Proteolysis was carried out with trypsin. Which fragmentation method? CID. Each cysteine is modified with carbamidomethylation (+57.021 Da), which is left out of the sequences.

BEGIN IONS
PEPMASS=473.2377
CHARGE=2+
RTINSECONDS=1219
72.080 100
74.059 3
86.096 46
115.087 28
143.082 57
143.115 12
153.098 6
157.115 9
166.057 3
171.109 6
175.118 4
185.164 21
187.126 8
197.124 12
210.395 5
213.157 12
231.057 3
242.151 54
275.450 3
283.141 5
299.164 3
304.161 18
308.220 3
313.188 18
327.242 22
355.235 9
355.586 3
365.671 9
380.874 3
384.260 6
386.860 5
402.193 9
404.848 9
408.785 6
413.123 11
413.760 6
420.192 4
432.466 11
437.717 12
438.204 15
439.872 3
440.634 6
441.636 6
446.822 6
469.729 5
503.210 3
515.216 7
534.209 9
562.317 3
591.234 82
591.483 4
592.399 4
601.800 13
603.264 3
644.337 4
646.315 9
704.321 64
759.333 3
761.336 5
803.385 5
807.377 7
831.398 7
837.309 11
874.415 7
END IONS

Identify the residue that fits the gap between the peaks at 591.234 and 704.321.
The difference is 113.087, which corresponds to leucine or isoleucine (L/I), residue mass 113.084.

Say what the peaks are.
72.080	imm. V
86.096	imm. L/I
115.087	a2
143.082	b2
175.118	y1
185.164	VL-CO internal
213.157	VL internal
242.151	b3
304.161	y2
355.235	b4
402.193	y7++
437.717	y8++
534.209	y4
591.234	y5
704.321	y6
803.385	y7
874.415	y8

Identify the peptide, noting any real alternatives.
1. AAVLGDDER [0.99]

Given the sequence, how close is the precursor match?
Calc. m/z 473.2354, error +4.8 ppm.

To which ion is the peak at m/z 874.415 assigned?
Peak m/z 874.415 -> y8: the last 8 residues (AVLGDDER), charge 1+.